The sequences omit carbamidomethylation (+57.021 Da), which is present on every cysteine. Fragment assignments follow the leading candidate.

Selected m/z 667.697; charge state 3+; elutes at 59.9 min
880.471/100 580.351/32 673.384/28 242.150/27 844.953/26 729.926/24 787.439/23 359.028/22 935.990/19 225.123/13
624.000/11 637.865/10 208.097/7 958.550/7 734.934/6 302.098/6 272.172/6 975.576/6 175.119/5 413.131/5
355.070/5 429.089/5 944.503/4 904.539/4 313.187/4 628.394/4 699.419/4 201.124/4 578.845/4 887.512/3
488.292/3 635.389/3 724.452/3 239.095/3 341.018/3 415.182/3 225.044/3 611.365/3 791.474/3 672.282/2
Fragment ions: y1 (175.119), y2 (272.172), y5 (628.394), y7 (904.539), y8 (975.576), y8 2+ (488.292), y10 2+ (580.351), y11 2+ (637.865), y12 2+ (673.384), y13 2+ (729.926), y14 2+ (787.439), y15 2+ (844.953), y16 2+ (880.471), y17 2+ (944.503), b2 (242.150), b3 (313.187), y5-NH3 (611.365), y6-NH3 (724.452), y7-NH3 (887.512), y8-NH3 (958.550), y17-NH3 2+ (935.990), b2-NH3 (225.123), int(VT) (201.124), int(ADD) (302.098), int(ADDI) (415.182)
Potential peptides:
  LQADDIADAIAYIVTRPR (99%)
Modified residues: none
Chemical formula: C88H145N25O28
Theoretical neutral mass: 2000.0691 Da
Share of listed intensity explained: 81%
From protein: Clavaldehyde dehydrogenase (cad, Q0RGK7)
Location: 217-234
Organism: Frankia alni

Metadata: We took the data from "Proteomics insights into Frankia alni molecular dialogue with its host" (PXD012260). This one is from Frankia alni ACN14a. Sample conditions: strain: ACN14a. The protease here was trypsin. Measurements were performed with Q Exactive as the instrument.